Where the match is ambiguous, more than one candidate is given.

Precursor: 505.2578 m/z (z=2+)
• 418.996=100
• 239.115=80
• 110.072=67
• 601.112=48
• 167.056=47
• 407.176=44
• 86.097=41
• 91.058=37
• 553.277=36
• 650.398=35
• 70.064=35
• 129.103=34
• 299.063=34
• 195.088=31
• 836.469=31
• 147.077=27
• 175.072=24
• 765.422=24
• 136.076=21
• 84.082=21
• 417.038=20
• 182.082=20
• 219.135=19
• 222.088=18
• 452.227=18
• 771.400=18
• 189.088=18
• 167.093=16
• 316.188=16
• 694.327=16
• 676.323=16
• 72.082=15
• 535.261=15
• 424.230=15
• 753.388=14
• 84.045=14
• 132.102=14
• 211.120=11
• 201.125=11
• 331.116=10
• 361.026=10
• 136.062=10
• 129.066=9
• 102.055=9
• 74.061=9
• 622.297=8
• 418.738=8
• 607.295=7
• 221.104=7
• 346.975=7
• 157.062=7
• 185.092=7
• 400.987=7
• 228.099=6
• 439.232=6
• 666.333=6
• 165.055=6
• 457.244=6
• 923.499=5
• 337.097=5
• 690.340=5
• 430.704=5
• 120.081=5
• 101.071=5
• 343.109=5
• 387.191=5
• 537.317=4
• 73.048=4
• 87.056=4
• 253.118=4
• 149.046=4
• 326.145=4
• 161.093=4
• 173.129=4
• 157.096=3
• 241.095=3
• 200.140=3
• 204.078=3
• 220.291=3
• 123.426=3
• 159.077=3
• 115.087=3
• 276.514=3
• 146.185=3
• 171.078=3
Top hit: THSNLHTSI [secure, 99%]
Mods: none
Monoisotopic mass: 1008.4989 Da
Precursor error: +2.2 ppm
Bond coverage: 6 of 8
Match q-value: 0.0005
Protein match: GRB10-interacting GYF protein 2 (GIGYF2, Q6Y7W6)
Location: 1033-1041
Measured neutral mass: 1008.501 Da
Fragment annotation: [(239.12, "b2+"), (110.07, "immonium H"), (86.10, "immonium L/I"), (553.28, "b5+"), (219.14, "y2+"), (452.23, "int. HSNL"), (771.40, "y7+"), (535.26, "b5-H2O+"), (753.39, "y7-H2O+"), (132.10, "y1+"), (211.12, "a2+"), (201.13, "y2-H2O+"), (74.06, "a1+"), (221.10, "b2-H2O+"), (439.23, "y4-H2O+"), (457.24, "y4+"), (690.34, "b6+"), (430.70, "b8-H2O++"), (387.19, "b7-H2O++"), (87.06, "immonium N"), (326.15, "b3+")]

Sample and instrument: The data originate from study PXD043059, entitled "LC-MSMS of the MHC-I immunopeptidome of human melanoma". The biological material was derived from Homo sapiens. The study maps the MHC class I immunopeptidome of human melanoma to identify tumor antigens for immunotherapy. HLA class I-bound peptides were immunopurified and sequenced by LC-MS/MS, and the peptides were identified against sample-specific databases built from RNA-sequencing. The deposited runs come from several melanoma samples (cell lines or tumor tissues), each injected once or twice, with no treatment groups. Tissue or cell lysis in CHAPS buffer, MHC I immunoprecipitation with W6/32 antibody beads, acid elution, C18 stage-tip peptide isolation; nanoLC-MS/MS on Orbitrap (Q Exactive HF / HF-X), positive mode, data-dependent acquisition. Experimental condition: extract: MHC class I immunoprecipitated peptides. No protease was used to prepare these peptides.